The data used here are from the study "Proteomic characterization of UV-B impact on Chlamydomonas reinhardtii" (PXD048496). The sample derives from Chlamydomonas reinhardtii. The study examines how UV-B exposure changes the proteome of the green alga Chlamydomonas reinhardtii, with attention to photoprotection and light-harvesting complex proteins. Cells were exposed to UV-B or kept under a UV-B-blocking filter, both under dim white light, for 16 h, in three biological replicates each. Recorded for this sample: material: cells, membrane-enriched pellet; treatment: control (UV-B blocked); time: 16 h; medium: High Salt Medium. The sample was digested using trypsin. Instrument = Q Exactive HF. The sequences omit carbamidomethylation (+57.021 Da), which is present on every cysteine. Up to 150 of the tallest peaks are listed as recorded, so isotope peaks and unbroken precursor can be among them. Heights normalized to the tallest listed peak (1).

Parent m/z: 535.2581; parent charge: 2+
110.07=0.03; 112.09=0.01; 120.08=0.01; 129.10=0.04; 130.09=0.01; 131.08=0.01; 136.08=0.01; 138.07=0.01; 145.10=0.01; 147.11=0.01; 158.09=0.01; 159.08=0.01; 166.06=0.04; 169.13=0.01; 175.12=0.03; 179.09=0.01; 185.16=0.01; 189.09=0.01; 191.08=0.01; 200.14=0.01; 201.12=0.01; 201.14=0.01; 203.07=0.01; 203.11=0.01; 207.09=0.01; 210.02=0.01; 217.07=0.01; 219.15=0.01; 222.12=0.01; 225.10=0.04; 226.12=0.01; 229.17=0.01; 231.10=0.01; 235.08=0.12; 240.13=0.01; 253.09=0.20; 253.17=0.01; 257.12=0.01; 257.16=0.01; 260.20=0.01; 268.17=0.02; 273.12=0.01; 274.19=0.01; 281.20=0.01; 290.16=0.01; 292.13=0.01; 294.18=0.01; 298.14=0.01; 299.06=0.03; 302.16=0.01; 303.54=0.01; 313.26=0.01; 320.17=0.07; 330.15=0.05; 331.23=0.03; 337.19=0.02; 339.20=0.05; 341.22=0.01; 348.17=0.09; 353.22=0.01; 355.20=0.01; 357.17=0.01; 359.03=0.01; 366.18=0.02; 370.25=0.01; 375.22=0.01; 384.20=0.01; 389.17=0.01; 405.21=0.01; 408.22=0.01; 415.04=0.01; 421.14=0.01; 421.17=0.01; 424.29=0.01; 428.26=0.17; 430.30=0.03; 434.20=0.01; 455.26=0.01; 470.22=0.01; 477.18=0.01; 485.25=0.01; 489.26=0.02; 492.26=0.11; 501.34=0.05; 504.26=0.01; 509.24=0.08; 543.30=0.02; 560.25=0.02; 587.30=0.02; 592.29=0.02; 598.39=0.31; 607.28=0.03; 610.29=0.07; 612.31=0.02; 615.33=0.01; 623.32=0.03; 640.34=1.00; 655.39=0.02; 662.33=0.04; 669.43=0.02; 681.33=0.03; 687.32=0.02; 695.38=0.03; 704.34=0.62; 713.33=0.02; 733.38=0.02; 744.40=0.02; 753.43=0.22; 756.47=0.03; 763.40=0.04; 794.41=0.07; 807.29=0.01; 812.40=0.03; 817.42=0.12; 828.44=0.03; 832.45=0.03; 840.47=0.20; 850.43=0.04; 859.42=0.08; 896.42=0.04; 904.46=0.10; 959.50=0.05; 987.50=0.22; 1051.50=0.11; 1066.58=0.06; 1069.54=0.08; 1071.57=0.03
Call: HDLMTGPNGK
Chance of being right: 0.90
Competing matches: none found
Modified residues: none; Molecular formula: C44H72N14O15S; Monoisotopic mass: 1068.5022 Da; Matched intensity: 23%; Cleavages seen: 3 of 9; Order not fixed by the main ion series: H1-D2, M4-G9
Ions assigned: immonium H 110.07 | y(1)-18 129.10 | y(1)-17 130.09 | y(1) 147.11 | a(2) 225.10 | b(2)-18 235.08 | b(2) 253.09 | b(3)-18 348.17 | b(3) 366.18 | y(7) 704.34 | y(8) 817.42
Another precursor seems to contribute: FQAHQTVLATGGYGR (3+, m/z 535.94): y(1) 175.12 | y(5) 509.24 | y(6) 610.29 | y(7) 681.33 | y(8) 794.41 | b(7) 812.40